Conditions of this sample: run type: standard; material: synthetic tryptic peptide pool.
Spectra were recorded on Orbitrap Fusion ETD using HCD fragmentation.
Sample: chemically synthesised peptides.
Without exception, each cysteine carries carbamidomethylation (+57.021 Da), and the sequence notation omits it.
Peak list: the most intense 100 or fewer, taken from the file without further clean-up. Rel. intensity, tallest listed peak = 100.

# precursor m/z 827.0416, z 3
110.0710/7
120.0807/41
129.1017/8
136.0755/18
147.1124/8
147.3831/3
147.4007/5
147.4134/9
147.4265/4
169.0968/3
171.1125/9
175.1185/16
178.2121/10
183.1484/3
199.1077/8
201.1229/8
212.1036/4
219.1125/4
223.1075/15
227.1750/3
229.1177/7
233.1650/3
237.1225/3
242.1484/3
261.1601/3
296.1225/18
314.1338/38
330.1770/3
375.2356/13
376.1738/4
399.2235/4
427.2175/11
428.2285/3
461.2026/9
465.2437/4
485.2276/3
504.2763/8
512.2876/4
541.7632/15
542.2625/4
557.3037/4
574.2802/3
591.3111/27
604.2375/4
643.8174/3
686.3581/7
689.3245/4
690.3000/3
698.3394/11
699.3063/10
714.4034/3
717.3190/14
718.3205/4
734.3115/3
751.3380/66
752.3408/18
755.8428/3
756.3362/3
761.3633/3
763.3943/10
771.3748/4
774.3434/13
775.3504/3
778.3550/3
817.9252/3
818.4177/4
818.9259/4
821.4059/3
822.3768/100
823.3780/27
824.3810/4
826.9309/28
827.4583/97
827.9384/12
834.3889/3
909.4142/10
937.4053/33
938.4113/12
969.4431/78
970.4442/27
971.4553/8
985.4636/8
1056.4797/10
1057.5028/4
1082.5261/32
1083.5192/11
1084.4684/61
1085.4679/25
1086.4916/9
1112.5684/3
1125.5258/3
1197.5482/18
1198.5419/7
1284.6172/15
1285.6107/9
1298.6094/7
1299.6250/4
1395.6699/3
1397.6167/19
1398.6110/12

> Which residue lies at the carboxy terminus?
The residue is arginine (R).

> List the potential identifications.
1) SYSEHLGYFPTDLFACSESLR, probability 90%

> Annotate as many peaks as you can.
Imm-H = 110.0710, Imm-F = 120.0807, Imm-Y = 136.0755, y1 = 175.1185, int. PT = 199.1077, int. SL = 201.1229, int. FA = 219.1125, a2 = 223.1075, int. DL = 229.1177, int. LF-CO = 233.1650, int. LF = 261.1601, int. PTD-H2O = 296.1225, int. PTD = 314.1338, y3 = 375.2356, y6++ = 376.1738, int. PTDL = 427.2175, int. PTDL iso1 = 428.2285, int. FPTD = 461.2026, y8++ = 485.2276, y4 = 504.2763, y9++ = 541.7632, y9++ iso1 = 542.2625, y5-NH3 = 574.2802, y5 = 591.3111, b5 = 604.2375, y12-H2O++ = 689.3245, b12-H2O++ = 690.3000, y12++ = 698.3394, b12++ = 699.3063, b6 = 717.3190, b6 iso1 = 718.3205, y6-NH3 = 734.3115, y6 = 751.3380, y6 iso1 = 752.3408, b13++ = 755.8428, b7-H2O = 756.3362, b7 = 774.3434, b7 iso1 = 775.3504, y7 = 822.3768, y7 iso1 = 823.3780, y7 iso2 = 824.3810, a8 = 909.4142, b8 = 937.4053, b8 iso1 = 938.4113, y8 = 969.4431, y8 iso1 = 970.4442, y8 iso2 = 971.4553, a9 = 1056.4797, y9 = 1082.5261, y9 iso1 = 1083.5192, b9 = 1084.4684, b9 iso1 = 1085.4679, y10 = 1197.5482, y10 iso1 = 1198.5419, y11 = 1298.6094, y11 iso1 = 1299.6250, y12 = 1395.6699, b12 = 1397.6167, b12 iso1 = 1398.6110
Probable second peptide in the scan: VAERWELLDDGIPGTEGEFFAK [z=3] - y1 = 147.1124, b2 = 171.1125, y4 = 512.2876, b6 = 771.3748, y9 = 985.4636, b9 = 1112.5684, b11 = 1284.6172